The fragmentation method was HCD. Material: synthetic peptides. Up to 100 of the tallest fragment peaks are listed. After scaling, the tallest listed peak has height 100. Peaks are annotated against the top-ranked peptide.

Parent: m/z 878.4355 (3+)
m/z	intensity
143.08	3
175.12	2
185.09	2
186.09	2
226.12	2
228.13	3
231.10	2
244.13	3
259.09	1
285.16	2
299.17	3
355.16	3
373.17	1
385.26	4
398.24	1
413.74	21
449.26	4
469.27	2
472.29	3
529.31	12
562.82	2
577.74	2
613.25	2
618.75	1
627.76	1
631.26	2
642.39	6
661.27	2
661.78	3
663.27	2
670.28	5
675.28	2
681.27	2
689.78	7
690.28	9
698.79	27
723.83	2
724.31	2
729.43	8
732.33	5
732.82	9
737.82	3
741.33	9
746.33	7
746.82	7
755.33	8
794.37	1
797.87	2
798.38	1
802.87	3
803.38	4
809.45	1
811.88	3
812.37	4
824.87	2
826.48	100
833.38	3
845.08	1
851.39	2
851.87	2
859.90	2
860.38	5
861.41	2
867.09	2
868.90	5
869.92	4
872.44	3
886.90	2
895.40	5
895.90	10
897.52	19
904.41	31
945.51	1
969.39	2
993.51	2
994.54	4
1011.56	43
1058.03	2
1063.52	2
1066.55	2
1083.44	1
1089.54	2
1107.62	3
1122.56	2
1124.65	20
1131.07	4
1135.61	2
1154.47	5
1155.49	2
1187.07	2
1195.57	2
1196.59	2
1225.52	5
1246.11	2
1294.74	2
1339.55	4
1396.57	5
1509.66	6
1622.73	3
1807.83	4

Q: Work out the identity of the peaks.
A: b2 143.08, y1 175.12, internal PS 185.09, internal GQ 186.09, b3-H2O 226.12, y4-NH3++ 228.13, internal TE 231.10, b3 244.13, internal EE 259.09, internal NGL 285.16, internal LNA 299.17, b4-H2O 355.16, b4 373.17, y3 385.26, internal NGLL 398.24, y8++ 413.74, y9++ 449.26, y4 472.29, y5 529.31, y11++ 562.82, b11++ 577.74, b12++ 613.25, b6 631.26, y6 642.39, b13-H2O++ 661.27, b13-H2O++ isotope 661.78, b13++ 670.28, b14-H2O++ 689.78, b14-NH3++ 690.28, b14++ 698.79, y7 729.43, b15-H2O++ 746.33, b15-NH3++ 746.82, b15++ 755.33, b16-H2O++ 802.87, b16-H2O++ isotope 803.38, y8-NH3 809.45, b16++ 811.88, b16++ isotope 812.37, y8 826.48, b17-H2O++ 859.90, b17-NH3++ 860.38, b17++ 868.90, precursor-H2O+++ 872.44, b18-H2O++ 895.40, b18-NH3++ 895.90, y9 897.52, b18++ 904.41, b9 969.39, y20-NH3++ 993.51, y10-NH3 994.54, y10 1011.56, y21-NH3++ 1058.03, y21++ 1066.55, y11-NH3 1107.62, y22-NH3++ 1122.56, y11 1124.65, y22++ 1131.07, b11 1154.47, y23-NH3++ 1187.07, b12 1225.52, y24++ 1246.11, y13 1294.74, b13 1339.55, b14 1396.57, b15 1509.66, b16 1622.73, b18 1807.83

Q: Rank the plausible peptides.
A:
1. AATEEENSHGQANGLLNAPSLGSPIR (confidence 99%)

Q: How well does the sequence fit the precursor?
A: The mass error is +0.2 ppm, as the calculated m/z is 878.4353.

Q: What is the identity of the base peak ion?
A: The annotation at m/z 826.48 is y8, which stands for the last 8 residues (PSLGSPIR), charge 1+.

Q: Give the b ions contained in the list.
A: b2, b3, b4, b6, b9, b11, b12, b13, b14, b15, b16, b17 and b18.